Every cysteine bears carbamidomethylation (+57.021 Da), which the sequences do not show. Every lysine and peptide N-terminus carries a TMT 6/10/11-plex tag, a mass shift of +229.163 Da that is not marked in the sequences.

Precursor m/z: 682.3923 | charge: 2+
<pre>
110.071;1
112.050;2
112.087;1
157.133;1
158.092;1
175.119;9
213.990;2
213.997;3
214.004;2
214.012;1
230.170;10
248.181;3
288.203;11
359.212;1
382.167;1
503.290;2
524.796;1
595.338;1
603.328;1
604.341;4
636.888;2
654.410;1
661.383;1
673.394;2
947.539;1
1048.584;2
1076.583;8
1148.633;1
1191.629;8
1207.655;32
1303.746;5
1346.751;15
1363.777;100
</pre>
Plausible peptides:
* ECKAELR, probability 0.65
* EKACEIR, probability 0.30
The evidence is split between these peptides.
Observed mass: 1362.770 Da
Peaks accounted for (first sequence): imm R-NH3 (112.087) | y(1)-NH3 (158.092) | y(1) (175.119) | whole tag (230.170) | y(2) (288.203) | b(1) (359.212) | y(6)²⁺ (503.290) | b(6)²⁺ (595.338) | b(4) (947.539) | a(5) (1048.584) | b(5) (1076.583) | parent (1363.777)

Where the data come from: Organism of origin: Homo sapiens. The sample: material: esophageal biopsy; multiplexed: Barrett's esophagus, paired adjacent normal and non-Barrett's control biopsies. Protein digestion was performed with trypsin. Tandem mass spectra were obtained on Q Exactive HF-X. Peaks come from MaxQuant's processed lists, in which most multiply charged fragments are given as 1+.